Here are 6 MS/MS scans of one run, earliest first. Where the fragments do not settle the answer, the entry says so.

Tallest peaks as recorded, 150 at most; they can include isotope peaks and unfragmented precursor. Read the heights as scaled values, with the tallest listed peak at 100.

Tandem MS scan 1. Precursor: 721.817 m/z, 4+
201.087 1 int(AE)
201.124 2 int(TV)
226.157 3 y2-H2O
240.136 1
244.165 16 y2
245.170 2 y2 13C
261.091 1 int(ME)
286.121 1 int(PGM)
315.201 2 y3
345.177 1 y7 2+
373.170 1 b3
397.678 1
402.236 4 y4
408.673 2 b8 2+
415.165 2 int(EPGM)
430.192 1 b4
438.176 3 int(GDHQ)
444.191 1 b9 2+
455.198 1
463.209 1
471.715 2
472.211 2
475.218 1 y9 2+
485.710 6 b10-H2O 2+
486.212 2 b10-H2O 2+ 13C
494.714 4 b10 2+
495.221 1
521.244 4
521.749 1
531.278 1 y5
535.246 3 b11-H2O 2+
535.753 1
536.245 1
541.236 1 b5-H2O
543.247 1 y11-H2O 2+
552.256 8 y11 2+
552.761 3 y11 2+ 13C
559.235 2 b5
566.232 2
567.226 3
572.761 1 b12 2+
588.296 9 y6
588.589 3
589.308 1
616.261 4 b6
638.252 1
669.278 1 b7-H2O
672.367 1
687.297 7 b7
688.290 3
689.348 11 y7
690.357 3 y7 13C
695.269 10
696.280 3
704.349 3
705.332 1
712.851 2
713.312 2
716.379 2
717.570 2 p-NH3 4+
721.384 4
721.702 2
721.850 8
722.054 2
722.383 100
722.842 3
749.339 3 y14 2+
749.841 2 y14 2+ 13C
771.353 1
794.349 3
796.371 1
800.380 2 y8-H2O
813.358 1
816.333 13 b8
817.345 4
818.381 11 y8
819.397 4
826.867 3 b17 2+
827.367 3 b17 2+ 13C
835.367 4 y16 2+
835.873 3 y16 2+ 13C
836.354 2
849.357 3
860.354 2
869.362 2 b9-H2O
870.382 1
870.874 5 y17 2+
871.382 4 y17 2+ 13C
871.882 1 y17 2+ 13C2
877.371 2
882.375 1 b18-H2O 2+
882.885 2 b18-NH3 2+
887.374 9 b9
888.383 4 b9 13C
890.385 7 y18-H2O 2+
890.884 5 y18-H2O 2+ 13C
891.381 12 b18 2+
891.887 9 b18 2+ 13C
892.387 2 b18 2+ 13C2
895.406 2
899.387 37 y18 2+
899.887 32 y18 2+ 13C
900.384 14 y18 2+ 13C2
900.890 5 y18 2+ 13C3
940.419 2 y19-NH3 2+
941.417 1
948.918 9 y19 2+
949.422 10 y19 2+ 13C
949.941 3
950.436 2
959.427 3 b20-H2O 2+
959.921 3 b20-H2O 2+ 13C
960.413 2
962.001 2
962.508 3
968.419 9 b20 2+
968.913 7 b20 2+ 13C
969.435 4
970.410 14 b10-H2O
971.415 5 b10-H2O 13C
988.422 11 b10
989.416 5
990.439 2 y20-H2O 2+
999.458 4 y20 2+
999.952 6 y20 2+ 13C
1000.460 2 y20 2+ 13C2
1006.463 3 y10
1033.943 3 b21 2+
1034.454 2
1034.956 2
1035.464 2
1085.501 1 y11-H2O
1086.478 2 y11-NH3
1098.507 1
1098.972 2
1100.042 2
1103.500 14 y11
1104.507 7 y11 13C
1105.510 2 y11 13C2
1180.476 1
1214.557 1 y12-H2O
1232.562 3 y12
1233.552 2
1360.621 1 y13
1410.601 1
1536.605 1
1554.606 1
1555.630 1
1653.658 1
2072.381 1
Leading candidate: KDEGEGAEATVGAGDHQEPGMETGESAPK (confidence 0.99)
Matched intensity: 64%
Neutral mass: 2883.239 Da

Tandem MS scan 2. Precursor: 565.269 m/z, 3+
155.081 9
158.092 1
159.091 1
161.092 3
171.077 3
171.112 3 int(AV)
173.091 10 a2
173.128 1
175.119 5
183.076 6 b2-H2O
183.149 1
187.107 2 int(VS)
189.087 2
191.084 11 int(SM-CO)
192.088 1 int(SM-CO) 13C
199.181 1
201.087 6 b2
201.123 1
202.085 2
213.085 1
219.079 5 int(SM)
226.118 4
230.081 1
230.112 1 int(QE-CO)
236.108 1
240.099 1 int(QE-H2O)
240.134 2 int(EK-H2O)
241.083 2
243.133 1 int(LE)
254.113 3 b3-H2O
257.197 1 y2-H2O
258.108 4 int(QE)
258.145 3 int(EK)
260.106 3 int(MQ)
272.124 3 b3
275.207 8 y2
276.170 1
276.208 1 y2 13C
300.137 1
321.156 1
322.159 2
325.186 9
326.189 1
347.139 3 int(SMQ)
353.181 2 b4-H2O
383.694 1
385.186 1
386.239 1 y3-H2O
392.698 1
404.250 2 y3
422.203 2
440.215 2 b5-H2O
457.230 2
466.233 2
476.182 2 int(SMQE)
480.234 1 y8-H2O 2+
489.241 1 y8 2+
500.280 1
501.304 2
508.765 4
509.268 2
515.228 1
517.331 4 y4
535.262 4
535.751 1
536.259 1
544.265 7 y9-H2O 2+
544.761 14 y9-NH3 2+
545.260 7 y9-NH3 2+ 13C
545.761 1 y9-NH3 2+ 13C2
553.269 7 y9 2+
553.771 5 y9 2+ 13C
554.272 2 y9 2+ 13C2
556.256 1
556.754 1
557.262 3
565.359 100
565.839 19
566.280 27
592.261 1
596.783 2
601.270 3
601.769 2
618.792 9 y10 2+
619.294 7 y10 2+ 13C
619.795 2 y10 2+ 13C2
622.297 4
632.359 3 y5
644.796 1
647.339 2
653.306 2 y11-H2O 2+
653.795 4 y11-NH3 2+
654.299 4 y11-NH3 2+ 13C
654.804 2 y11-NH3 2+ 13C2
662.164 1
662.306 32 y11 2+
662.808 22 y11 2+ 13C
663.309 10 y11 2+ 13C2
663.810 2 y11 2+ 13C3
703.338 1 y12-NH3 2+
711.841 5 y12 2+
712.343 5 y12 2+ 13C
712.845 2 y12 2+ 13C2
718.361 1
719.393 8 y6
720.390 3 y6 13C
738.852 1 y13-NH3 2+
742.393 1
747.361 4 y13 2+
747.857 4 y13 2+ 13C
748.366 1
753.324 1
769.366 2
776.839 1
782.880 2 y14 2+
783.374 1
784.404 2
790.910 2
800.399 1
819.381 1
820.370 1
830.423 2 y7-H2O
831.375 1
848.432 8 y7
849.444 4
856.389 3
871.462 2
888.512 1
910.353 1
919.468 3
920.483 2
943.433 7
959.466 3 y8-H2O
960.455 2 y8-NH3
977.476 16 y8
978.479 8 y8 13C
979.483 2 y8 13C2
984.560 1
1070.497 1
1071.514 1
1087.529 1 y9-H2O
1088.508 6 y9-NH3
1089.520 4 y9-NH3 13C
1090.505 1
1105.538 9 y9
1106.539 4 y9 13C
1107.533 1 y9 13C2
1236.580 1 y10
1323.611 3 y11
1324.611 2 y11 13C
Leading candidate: EAAVSMQEESDLEKK (confidence 0.99)
Matched intensity: 54%
Neutral mass: 1692.785 Da

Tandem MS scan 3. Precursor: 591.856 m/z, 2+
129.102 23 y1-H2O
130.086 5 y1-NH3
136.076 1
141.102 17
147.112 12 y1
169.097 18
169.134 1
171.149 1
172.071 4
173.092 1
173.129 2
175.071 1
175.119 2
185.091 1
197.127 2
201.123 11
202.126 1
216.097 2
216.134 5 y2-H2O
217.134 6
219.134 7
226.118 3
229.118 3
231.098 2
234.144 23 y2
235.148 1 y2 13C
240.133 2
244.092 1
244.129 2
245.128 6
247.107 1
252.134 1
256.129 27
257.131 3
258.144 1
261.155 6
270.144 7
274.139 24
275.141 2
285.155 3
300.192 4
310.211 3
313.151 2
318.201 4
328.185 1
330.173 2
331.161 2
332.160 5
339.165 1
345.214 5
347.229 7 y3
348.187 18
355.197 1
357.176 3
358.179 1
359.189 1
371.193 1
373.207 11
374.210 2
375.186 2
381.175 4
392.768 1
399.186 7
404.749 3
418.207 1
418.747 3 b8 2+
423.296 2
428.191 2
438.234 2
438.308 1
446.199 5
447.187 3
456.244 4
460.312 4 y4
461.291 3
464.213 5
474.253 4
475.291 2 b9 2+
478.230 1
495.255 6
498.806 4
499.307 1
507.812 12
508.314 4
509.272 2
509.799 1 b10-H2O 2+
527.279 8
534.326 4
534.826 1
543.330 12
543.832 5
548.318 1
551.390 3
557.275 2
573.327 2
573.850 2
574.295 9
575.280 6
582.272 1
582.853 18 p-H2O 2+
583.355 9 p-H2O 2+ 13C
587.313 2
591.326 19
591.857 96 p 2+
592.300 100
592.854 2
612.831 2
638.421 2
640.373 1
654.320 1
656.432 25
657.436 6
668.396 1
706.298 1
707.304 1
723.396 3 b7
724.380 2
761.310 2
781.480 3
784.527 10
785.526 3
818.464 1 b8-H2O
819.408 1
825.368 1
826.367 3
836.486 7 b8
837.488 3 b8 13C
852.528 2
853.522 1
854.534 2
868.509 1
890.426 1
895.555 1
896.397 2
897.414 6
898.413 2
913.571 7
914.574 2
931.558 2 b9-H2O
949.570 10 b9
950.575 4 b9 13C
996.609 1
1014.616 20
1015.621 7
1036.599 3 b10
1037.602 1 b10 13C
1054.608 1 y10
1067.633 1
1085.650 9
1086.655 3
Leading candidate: KAHAALMLLSK (confidence 0.90)
Matched intensity: 28%
Organism: Cricetulus griseus
Neutral mass: 1181.697 Da

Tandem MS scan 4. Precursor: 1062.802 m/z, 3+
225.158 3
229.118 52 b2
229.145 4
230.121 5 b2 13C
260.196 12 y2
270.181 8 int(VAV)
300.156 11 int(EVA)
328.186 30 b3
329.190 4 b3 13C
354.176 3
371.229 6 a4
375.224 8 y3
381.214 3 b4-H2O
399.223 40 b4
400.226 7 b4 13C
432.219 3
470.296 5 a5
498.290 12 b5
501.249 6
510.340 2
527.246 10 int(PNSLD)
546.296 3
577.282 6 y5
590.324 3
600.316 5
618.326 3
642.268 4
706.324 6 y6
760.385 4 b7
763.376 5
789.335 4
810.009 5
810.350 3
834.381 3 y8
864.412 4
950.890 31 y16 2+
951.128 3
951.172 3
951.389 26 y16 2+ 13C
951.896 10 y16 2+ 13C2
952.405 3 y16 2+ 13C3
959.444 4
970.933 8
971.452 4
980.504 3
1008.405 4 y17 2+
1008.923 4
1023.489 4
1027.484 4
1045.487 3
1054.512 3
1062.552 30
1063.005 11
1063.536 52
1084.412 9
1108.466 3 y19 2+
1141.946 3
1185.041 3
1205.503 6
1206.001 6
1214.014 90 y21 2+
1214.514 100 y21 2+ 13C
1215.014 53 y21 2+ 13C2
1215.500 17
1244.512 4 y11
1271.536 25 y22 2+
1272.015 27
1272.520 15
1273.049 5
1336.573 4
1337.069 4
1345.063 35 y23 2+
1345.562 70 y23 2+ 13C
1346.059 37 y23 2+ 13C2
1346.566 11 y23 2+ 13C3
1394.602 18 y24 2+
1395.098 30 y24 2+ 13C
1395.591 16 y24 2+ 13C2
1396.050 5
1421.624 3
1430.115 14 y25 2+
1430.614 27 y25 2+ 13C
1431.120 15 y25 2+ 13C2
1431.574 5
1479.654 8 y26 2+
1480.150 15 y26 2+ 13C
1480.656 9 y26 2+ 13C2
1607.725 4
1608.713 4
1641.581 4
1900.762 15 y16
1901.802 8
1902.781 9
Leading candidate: VEVAVFDPNSLDPNRC(cam)ESC(cam)YGAESDDIK (confidence 0.99)
Matched intensity: 73%
Organism: Cricetulus griseus
Neutral mass: 3185.384 Da

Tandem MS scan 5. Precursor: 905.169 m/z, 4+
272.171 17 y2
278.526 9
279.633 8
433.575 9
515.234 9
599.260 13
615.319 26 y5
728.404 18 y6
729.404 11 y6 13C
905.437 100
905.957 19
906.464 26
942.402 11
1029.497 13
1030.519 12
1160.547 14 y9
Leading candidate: GTPPDMPVFTEQMVQQEQLDSVMDWLTNQPR (confidence 0.60)
Neutral mass: 3616.647 Da

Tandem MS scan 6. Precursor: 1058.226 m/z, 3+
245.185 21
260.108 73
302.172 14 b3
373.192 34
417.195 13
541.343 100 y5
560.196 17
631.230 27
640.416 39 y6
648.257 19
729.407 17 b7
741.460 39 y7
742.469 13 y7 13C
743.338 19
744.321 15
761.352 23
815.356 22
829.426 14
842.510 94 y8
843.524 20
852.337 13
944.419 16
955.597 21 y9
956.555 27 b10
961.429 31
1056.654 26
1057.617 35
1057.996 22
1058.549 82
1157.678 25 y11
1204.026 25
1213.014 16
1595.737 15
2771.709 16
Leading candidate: STLLSNLAGVYSEVAAYEFTTLTTVPGVIR (confidence 0.90)
Matched intensity: 39%
Neutral mass: 3171.656 Da

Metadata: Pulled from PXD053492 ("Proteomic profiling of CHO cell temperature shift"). The sample was taken from Cricetulus griseus. Recorded for this sample: strain: CHO-K1 (monoclonal antibody producing); material: cells; medium: SFM-II; treatment: 37 °C (no shift). The protein sample was treated with trypsin for digestion. Acquired on Orbitrap Eclipse with HCD.